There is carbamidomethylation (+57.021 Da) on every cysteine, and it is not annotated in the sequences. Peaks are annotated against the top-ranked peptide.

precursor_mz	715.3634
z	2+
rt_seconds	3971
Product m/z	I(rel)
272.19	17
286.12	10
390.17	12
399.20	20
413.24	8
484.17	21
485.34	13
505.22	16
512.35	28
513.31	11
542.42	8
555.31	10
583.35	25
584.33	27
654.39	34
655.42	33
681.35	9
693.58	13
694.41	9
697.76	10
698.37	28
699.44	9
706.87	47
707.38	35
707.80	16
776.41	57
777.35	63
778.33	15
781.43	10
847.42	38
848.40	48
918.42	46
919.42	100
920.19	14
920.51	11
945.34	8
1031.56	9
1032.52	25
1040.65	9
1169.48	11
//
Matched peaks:
| m/z | ion |
|---|---|
| 390.17 | y4 |
| 505.22 | y5 +D |
| 776.41 | y8 +GDV |
| 847.42 | y9 +A |
| 918.42 | y10 +A |
| 1031.56 | y11 +I |
| 286.12 | b3 +VGE |
| 399.20 | b4 +L |
| 512.35 | b5 +I |
| 583.35 | b6 +A |
| 654.39 | b7 +A |
| 1040.65 | b11 |
| 555.31 | a6 |
| 513.31 | b5 13C |
Proposed peptide: VGELIAAGDVDGASR (confidence 99%)
Modified residues: none
Molecular formula: C59H100N18O23
Calculated mass: 1428.7209 Da
Precursor error: -6.0 ppm
Matched intensity: 35%
Cleavages seen: 7 of 14
Protein match: Response regulatory domain-containing protein (AB1Y20_001880, A0AB34J7U9)
Neutral mass: 1428.712 Da
Stretches of unproven order: V1-E3, G8-V10, G12-R15

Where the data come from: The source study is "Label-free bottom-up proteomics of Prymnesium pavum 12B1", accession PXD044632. Material from Prymnesium parvum was analysed. Bottom-up label-free proteomics of the haptophyte alga Prymnesium parvum strain 12B1, aimed at finding tryptic peptides that confirm expression of the putative giant PKZILLA polyketide synthase proteins. One cell pellet was digested and injected three times as technical replicates. Sample conditions: strain: 12B1; material: lyophilized cell pellet; extract: tryptic peptides (urea/SDS lysate). Peptides were produced with trypsin as the protease. The spectra come from Orbitrap Fusion, and fragmentation was by CID. Low-resolution MS/MS; allow 0.5 m/z on fragment masses.